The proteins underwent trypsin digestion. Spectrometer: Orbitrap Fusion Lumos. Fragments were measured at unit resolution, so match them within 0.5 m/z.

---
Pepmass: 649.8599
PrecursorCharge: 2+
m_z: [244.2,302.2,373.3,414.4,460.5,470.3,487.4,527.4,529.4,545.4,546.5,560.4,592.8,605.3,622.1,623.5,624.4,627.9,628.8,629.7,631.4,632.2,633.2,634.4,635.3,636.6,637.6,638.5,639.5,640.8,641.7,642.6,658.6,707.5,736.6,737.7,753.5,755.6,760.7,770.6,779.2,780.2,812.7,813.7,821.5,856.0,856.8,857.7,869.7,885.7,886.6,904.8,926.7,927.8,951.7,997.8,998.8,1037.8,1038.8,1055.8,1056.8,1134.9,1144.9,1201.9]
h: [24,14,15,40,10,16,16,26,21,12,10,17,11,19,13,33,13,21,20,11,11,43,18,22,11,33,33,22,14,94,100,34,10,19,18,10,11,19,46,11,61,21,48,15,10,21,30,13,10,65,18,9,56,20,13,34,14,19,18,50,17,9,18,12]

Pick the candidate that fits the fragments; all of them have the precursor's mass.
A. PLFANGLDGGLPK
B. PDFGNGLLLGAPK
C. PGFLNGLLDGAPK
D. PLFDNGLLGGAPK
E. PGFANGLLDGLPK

(E)
The b and y ion matches total 5 for A, 5 for B, 11 for C, 4 for D and 16 for E.

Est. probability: 0.99
Marked peaks: y2 = 244.2; b3 = 302.2; b4 = 373.3; y4 = 414.4; b5 = 487.4; b6-NH3 = 527.4; y5 = 529.4; parent-H2O++ = 640.8; y6 = 642.6; b8-NH3 = 753.5; y7 = 755.6; b8 = 770.6; y8 = 812.7; y8 iso1 = 813.7; b9 = 885.7; b9 iso1 = 886.6; y9 = 926.7; y9 iso1 = 927.8; y10 = 997.8; y10 iso1 = 998.8; b11-H2O = 1037.8; b11 = 1055.8; b11 iso1 = 1056.8; b12-H2O = 1134.9; y11 = 1144.9; y12 = 1201.9